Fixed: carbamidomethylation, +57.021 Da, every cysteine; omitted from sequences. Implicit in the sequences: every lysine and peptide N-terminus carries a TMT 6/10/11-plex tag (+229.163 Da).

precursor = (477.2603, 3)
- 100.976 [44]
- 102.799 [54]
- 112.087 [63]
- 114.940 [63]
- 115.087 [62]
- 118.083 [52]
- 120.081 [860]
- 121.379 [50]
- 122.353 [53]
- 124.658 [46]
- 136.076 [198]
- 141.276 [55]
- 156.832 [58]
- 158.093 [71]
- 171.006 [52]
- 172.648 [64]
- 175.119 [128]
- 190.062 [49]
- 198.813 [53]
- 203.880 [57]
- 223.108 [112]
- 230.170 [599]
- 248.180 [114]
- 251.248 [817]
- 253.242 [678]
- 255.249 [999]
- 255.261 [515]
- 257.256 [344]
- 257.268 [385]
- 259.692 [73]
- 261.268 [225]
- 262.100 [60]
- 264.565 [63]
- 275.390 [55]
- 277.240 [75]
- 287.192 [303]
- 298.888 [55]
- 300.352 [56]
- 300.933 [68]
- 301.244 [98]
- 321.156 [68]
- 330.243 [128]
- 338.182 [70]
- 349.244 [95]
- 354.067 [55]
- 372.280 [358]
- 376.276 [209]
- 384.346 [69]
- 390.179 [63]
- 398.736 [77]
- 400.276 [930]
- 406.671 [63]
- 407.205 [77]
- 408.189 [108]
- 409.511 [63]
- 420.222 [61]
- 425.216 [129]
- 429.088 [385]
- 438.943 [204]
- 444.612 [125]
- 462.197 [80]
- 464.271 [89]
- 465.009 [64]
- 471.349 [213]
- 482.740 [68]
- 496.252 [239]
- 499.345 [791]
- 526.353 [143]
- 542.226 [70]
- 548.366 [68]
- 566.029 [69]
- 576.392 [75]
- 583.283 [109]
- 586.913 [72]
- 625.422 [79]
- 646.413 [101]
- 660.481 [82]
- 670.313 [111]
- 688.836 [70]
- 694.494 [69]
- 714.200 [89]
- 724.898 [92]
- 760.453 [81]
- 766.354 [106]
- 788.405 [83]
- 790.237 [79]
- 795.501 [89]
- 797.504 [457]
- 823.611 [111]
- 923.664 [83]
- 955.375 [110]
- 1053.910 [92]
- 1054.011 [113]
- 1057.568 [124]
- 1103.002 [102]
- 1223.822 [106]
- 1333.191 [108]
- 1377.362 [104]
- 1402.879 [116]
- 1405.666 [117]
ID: GLVFNSSASYR, 99%
PTMs: only the fixed ones
Elemental formula: C61[13C]4H101N16[15N]O19
Monoisotopic mass: 1428.7564 Da
Share of listed intensity explained: 35%
Backbone bonds with an ion: 10 of 10
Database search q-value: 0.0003
Protein's organism: Cyprinodon variegatus
Measured neutral mass: 1428.759 Da
Stretches of unproven order: none
Interpreted peaks:
y1 175.119
y2 338.182
y3 425.216
y4 496.252
y5 583.283
y6 670.313
b1 287.192
b2 400.276
b3 499.345
b4 646.413
b5 760.453
y1-NH3 158.093
y2-NH3 321.156
y3-H2O 407.205
y3-NH3 408.189
y7-H2O 766.354
a2 372.280
a3 471.349
imm R-NH3 112.087
imm F 120.081
imm Y 136.076
whole tag 230.170

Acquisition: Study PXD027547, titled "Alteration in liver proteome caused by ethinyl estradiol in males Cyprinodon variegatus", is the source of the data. The sample under study is from Cyprinodon variegatus. Recorded for this sample: run type: fraction series; material: liver; sex: male; TMT mix: 5 ethinyl estradiol 100 ng/L pools and 5 solvent control (DMSO) pools; time: 7 days exposure. Digestion enzyme: trypsin. Spectra from LTQ Orbitrap Elite.